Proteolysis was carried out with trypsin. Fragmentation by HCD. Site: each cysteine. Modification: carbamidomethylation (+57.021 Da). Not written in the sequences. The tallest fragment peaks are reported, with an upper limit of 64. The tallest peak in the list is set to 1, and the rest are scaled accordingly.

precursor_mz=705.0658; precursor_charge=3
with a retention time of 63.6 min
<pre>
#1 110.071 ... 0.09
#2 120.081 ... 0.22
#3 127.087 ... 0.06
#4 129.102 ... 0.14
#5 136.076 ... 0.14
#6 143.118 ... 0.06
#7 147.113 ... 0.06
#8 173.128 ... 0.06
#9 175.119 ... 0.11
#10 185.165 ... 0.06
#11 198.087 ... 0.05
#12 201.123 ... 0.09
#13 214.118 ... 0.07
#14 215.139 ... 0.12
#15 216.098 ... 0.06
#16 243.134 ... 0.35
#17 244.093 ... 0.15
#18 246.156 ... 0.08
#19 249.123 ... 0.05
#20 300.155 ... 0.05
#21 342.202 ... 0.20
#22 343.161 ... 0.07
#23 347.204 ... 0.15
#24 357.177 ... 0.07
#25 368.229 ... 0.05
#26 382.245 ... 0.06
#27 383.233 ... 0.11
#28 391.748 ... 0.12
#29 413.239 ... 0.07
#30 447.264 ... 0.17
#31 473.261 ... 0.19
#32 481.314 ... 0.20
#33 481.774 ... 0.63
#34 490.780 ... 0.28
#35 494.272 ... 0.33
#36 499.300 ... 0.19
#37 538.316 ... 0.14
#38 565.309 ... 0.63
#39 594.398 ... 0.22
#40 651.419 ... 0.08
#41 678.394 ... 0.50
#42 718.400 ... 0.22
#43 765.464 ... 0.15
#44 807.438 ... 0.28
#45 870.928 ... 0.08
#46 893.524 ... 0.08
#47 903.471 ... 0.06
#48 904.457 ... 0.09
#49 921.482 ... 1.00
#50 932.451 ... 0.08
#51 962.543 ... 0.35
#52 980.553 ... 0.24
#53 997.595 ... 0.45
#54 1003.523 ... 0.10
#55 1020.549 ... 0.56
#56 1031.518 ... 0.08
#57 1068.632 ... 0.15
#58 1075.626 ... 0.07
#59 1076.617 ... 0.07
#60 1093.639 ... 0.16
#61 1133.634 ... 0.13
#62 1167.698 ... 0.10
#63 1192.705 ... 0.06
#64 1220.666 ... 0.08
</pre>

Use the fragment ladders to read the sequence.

A precursor at m/z 705.0658 with charge 3+ means a neutral mass of 2112.176 Da.

In the y series, reading runs from the C-terminus and begins at water plus a proton (19.018):
y1 175.119: +156.101 = R
y2 246.156: +71.037 = A
y3 347.204: +101.048 = T
y4 494.272: +147.068 = F
y5 565.309: +71.037 = A
y6 678.394: +113.085 = L/I
y7 807.438: +129.044 = E
y8 921.482: +114.044 = N
y9 1020.549: +99.067 = V
y10 1133.634: +113.085 = L/I
y11 1220.666: +87.032 = S
Subtract the last y ion from the whole peptide (MH+): 892.52 = a gap that this step does not resolve

b series | from N-terminus | start H+ (1.007):
b? 382.245: +381.238 = a gap that this step does not resolve
b? 481.314: +99.069 = V
b? 594.398: +113.084 = L/I
b? 651.419: +57.021 = G
b? 765.464: +114.045 = N
b? 893.524: +128.060 = Q
b? 980.553: +87.029 = S
b? 1093.639: +113.086 = L/I
b? 1192.705: +99.066 = V

So far the sequence reads (381.238 Da)VLGNQSLVNELAFTAR, with masses in place of the unread parts. I and L are not distinguished.

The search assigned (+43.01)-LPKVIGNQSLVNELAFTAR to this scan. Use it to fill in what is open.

381.238 Da is (+43.01)-LPK, whose residues add up to 381.238.
Whole peptide: calculated 2112.169 Da, measured 2112.176.

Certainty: confident, 99%
Peak assignments:
mz,ion
175.119,y1
246.156,y2
347.204,y3
494.272,y4
565.309,y5
678.394,y6
807.438,y7
921.482,y8
1020.549,y9
1133.634,y10
1220.666,y11
382.245,b3
481.314,b4
594.398,b5
651.419,b6
765.464,b7
383.233,b7^2
893.524,b8
447.264,b8^2
980.553,b9
490.780,b9^2
1093.639,b10
1192.705,b11
718.400,b13^2
903.471,y8-H2O
904.457,y8-NH3
1003.523,y9-NH3
962.543,b9-H2O
481.774,b9-H2O^2
1075.626,b10-H2O
1076.617,b10-NH3
538.316,b10-H2O^2
129.102,a1
173.128,int. SL-CO
198.087,int. QS-H2O
201.123,int. SL
214.118,int. VN
215.139,int. EL-CO
216.098,int. QS
243.134,int. EL
244.093,int. NE
249.123,int. FT
343.161,int. VNE
357.177,int. NEL
120.081,F immonium